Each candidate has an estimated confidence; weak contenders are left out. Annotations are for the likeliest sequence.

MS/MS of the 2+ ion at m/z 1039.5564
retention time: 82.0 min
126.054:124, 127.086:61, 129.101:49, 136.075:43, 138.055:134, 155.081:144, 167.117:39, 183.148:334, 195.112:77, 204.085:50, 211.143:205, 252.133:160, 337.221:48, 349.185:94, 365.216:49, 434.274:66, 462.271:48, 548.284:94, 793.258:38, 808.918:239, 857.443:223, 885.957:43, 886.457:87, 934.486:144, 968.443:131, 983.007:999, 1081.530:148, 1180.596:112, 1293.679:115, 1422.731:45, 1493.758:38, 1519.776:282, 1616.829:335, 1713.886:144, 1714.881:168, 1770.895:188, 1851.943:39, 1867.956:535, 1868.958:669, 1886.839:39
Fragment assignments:
548.284 y4
968.443 y7 +YQE
1081.530 y8 +I
1180.596 y9 +V
1293.679 y10 +I
1422.731 y11 +E
1519.776 y12 +P
1616.829 y13 +P
808.918 y13²⁺
1713.886 y14 +P
857.443 y14²⁺
1770.895 y15 +G
885.957 y15²⁺
1867.956 y16 +P
934.486 y16²⁺
983.007 y17²⁺ +P
211.143 b2 +LP
365.216 b4 +PG
462.271 b5 +P
183.148 a2
337.221 a4
434.274 a5
127.086 int PG-CO
155.081 int PG
167.117 int PP-CO
195.112 int PP
252.133 int PPG
349.185 int PPGP
136.075 immonium Y
886.457 y15²⁺ 13C
1714.881 y14 13C
1868.958 y16 13C
Proposed sequence: LPPGPPPEIVIYQELRME (confidence 0.99)
PTMs: none
Chemical formula: C96H152N22O27S
Error: +3.1 ppm
Explained intensity: 92%
Bond coverage: 12 of 17
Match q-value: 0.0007
Organism: Homo sapiens
Neutral mass: 2077.098 Da

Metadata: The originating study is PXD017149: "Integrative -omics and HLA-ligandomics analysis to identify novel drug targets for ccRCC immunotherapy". The analysed material came from Homo sapiens. Recorded for this sample: material: tumor tissue; clinical group: clear cell renal cell carcinoma; extract: HLA class II peptides (Tü39 and L243 immunoprecipitation). Protease digestion: not performed. Data were collected with HCD fragmentation on LTQ Orbitrap.